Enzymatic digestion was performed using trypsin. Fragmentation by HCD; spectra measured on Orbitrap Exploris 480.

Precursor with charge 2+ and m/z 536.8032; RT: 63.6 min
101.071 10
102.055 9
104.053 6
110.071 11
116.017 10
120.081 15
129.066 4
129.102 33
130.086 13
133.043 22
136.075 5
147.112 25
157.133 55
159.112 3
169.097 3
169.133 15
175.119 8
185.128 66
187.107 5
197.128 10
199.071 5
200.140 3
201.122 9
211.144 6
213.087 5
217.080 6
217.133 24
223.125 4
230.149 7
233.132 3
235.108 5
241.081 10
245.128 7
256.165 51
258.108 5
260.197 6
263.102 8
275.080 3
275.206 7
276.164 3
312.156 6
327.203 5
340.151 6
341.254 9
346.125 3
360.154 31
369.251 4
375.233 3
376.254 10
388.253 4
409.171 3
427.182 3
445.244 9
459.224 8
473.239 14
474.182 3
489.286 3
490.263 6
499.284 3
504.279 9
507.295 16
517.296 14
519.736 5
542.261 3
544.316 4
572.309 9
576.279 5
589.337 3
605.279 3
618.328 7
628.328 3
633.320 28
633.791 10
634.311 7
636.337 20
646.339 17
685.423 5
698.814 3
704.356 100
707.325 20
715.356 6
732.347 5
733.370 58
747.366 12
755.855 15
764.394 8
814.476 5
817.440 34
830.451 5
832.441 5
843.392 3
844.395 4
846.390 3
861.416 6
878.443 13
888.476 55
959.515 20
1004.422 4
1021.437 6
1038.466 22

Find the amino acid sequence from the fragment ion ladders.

The precursor appears at m/z 536.8032 with charge 2+; its neutral mass is 1071.592 Da.

Stepping through the y ions from the C-terminus, beginning from water plus a proton (19.018):
y1 175.119: +156.101 = R
y2 276.164: +101.045 = T
y3 375.233: +99.069 = V
y4 504.279: +129.046 = E
y5 633.320: +129.041 = E
y6 704.356: +71.036 = A
y7 817.440: +113.084 = L/I
y8 888.476: +71.036 = A
y9 959.515: +71.039 = A
What is left from the last y ion to MH+: 113.08 = L/I

From a start of one proton (1.007), the b ions read from the N-terminal end:
b2 185.128: +184.121 = a gap that fits A + L/I (order open)
b3 256.165: +71.037 = A
b4 369.251: +113.086 = L/I

The peptide comes out as LAAIAEEVTR, calculated mass 1071.592 Da. The mass differences alone cannot distinguish L from I.

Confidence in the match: 0.98
Fragment annotation: y1 at 175.119; y2 at 276.164; y3 at 375.233; y4 at 504.279; y5 at 633.320; y6 at 704.356; y7 at 817.440; y8 at 888.476; y9 at 959.515; b2 at 185.128; b3 at 256.165; b4 at 369.251; a2 at 157.133; a4 at 341.254; internal AAIA at 327.203; imm E at 102.055
Looks chimeric with: VPFDIC[Carbamidomethyl]NQEMTKK, 3+, precursor 537.26. Ions: y1 at 147.112; b2 at 197.128; y2 at 275.206; y3 at 376.254; b4 at 459.224; y4 at 507.295; b5 at 572.309; y5 at 636.337; y6 at 764.394; y7 at 878.443; y8 at 1038.466